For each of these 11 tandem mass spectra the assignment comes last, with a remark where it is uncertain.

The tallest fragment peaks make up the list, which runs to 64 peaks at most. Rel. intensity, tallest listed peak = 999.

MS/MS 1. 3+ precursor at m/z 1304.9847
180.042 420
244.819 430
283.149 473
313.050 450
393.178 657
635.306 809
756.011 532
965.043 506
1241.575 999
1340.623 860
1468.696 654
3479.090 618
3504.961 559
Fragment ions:
m/z 393.178: y3 +MDK
m/z 635.306: y5 +EL
m/z 1241.575: y10
m/z 1340.623: y11 +V
m/z 1468.696: y12 +Q
Rank 1: NKSPLLVGLGDTFNVVASDAMAMLQVTNEYVELMDK
Estimated confidence: 60%

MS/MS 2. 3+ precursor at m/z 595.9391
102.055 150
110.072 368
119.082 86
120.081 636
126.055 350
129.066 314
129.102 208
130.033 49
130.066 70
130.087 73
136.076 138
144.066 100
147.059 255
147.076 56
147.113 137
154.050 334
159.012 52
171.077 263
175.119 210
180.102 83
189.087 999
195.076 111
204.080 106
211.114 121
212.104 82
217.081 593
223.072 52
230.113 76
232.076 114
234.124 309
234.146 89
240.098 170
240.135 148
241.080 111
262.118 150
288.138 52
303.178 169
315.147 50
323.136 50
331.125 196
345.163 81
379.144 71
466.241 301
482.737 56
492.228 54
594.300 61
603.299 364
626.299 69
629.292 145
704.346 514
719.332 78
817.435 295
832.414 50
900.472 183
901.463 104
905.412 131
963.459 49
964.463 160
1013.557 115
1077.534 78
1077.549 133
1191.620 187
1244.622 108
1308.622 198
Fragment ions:
m/z 175.119: y1 +R
m/z 303.178: y2 +Q
m/z 466.241: y3 +Y
m/z 603.299: y4 +H
m/z 704.346: y5 +T
m/z 817.435: y6 +I
m/z 964.463: y7 +M[+15.9949]
m/z 482.737: y7^2
m/z 1077.549: y8 +L
m/z 626.299: y9^2 +C[+71.0371]
m/z 1308.622: y10 +G
m/z 217.081: b2 +SE
m/z 331.125: b3 +N
m/z 900.472: y7-CH4SO
m/z 1013.557: y8-CH4SO
m/z 594.300: y9-CH4SO^2
m/z 1244.622: y10-CH4SO
m/z 189.087: a2
m/z 204.080: GC[+71.0371]-CO internal
m/z 232.076: GC[+71.0371] internal
m/z 234.124: NF-CO internal
m/z 262.118: NF internal
m/z 288.138: C[+71.0371]L internal
m/z 379.144: FGC[+71.0371] internal
m/z 492.228: FGC[+71.0371]L internal
m/z 102.055: imm(E)
m/z 110.072: imm(H)
m/z 120.081: imm(F)
m/z 136.076: imm(Y)
Rank 1: SENFGC[+71.0371]LM[+15.9949]ITHYQR
Estimated confidence: 90%
Protein: Vegetative protein 296 (sufC, P80866)

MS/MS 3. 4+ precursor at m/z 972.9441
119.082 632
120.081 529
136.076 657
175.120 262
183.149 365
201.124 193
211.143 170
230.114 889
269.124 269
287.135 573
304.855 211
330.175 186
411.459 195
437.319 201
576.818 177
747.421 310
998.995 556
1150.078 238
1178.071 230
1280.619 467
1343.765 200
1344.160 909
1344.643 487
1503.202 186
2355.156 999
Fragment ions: none
Rank 1: unidentified

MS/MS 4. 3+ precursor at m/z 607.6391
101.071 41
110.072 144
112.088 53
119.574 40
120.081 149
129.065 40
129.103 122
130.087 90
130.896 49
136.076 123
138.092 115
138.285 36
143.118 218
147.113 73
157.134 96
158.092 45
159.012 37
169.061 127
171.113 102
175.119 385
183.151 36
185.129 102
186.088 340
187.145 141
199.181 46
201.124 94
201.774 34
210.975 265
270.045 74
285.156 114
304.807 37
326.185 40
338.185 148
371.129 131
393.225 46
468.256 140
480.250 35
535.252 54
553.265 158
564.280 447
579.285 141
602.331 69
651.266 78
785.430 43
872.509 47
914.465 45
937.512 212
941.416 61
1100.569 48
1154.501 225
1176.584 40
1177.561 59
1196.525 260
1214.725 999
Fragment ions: none
Rank 1: no confident match

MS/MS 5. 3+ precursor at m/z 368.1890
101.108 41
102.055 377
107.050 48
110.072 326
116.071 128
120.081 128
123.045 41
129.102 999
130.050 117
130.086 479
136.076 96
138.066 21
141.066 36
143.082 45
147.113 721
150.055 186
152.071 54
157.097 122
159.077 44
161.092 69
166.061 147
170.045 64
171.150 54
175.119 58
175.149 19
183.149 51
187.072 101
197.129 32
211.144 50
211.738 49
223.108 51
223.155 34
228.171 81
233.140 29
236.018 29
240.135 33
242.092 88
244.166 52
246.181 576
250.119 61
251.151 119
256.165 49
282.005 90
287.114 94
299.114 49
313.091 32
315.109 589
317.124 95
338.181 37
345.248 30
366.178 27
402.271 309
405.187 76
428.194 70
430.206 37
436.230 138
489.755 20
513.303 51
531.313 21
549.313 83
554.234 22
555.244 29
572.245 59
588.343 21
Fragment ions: none
Rank 1: no peptide assigned

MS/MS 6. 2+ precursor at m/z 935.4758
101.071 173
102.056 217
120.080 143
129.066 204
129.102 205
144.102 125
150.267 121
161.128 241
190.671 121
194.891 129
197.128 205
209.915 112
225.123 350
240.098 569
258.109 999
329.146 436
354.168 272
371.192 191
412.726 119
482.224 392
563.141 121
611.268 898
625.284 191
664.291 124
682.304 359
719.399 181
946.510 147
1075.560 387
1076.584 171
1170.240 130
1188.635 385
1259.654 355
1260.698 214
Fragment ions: none
Rank 1: unidentified

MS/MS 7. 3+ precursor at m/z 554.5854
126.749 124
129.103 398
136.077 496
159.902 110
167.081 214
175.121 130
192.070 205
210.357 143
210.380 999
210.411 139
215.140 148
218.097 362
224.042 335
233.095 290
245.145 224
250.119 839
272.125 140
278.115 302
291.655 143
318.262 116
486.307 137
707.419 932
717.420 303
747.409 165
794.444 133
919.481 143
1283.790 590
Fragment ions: none
Rank 1: no reliable match

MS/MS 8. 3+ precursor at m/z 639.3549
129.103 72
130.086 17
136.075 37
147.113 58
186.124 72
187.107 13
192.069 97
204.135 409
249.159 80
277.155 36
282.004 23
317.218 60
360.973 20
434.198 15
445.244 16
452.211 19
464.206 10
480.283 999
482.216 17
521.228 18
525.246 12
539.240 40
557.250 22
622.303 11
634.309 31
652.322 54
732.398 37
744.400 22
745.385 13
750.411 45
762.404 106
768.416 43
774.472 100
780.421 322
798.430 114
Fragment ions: none
Rank 1: no confident match

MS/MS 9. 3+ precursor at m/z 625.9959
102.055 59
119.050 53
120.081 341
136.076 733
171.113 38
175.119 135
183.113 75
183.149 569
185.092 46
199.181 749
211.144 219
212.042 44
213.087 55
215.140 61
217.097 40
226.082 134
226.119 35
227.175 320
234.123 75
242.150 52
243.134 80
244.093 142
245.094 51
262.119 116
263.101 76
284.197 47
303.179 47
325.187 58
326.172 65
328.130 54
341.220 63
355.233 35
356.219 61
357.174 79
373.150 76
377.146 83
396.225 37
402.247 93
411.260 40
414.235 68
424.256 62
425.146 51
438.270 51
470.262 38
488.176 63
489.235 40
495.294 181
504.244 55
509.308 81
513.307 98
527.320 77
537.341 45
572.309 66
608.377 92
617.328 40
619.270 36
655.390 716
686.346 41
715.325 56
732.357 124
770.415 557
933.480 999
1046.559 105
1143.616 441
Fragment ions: none
Rank 1: no reliable match

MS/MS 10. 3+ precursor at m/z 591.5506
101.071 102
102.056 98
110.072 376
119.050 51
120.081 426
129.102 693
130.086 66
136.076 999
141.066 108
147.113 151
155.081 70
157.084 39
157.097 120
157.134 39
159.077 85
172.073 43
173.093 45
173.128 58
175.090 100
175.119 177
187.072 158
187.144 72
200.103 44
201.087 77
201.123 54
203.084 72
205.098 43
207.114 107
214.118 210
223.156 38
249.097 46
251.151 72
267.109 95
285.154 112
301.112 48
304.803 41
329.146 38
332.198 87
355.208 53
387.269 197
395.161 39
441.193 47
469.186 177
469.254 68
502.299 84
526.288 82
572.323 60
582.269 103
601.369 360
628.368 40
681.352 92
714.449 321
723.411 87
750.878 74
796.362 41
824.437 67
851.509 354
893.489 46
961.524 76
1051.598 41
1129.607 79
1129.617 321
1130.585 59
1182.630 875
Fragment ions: none
Rank 1: no confident match

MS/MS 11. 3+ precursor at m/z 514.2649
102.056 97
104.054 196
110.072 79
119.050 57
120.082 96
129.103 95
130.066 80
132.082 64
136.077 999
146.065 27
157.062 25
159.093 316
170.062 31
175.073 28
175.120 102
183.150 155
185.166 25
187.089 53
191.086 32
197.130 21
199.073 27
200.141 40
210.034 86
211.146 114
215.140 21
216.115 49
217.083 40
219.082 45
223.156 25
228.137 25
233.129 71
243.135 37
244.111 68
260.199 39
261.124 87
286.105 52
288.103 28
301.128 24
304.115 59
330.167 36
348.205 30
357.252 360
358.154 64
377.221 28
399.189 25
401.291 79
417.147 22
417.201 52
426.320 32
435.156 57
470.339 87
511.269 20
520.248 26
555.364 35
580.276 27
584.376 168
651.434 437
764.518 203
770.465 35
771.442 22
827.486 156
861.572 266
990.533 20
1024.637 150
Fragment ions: none
Rank 1: unidentified

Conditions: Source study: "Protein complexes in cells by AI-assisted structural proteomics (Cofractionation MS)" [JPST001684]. The sample comes from Bacillus subtilis subsp. subtilis str. 168. enzyme=trypsin. Instrument for these spectra: Q Exactive.